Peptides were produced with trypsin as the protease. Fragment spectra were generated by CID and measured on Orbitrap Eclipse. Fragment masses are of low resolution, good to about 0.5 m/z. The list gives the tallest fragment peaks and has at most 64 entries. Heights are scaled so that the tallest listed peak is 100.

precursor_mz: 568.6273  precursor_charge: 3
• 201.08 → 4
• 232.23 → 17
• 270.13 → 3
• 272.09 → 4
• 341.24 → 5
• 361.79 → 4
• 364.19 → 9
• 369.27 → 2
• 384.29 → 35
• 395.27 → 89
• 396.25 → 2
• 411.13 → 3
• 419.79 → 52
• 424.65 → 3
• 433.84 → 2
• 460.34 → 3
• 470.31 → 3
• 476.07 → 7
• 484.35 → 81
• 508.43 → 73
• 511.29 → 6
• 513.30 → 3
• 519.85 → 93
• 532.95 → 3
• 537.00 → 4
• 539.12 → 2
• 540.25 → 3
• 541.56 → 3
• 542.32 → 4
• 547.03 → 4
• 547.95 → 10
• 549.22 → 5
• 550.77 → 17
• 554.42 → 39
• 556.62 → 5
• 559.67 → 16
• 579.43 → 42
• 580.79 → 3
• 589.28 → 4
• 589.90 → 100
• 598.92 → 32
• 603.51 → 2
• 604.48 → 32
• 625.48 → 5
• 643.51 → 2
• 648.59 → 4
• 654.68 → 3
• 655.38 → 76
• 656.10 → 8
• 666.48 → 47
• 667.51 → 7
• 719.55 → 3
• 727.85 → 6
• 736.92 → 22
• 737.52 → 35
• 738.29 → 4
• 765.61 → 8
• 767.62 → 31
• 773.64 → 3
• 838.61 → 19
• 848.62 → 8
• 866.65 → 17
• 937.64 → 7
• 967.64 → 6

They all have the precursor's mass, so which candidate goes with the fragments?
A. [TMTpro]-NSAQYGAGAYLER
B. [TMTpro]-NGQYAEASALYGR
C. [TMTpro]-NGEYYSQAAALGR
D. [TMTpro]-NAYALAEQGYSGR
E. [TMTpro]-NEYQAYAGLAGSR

Answer: B
Looking at matched b and y ions, we get 2 for A, 17 for B, 5 for C, 6 for D and 2 for E.

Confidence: 99%
Ion assignments: 232.23 y2, 369.27 y7^2, 395.27 y3, 396.25 y3 M+1, 433.84 y8^2, 484.35 b6^2, 508.43 y4, 519.85 b7^2, 550.77 y10^2, 554.42 b8-H2O^2, 579.43 y5, 589.90 b9-H2O^2, 598.92 b9^2, 604.48 b3, 643.51 y12^2, 655.38 b10^2, 666.48 y6, 667.51 y6 M+1, 719.55 y7-H2O, 736.92 b11^2, 737.52 y7, 765.61 b12^2, 767.62 b4, 838.61 b5, 866.65 y8, 937.64 y9, 967.64 b6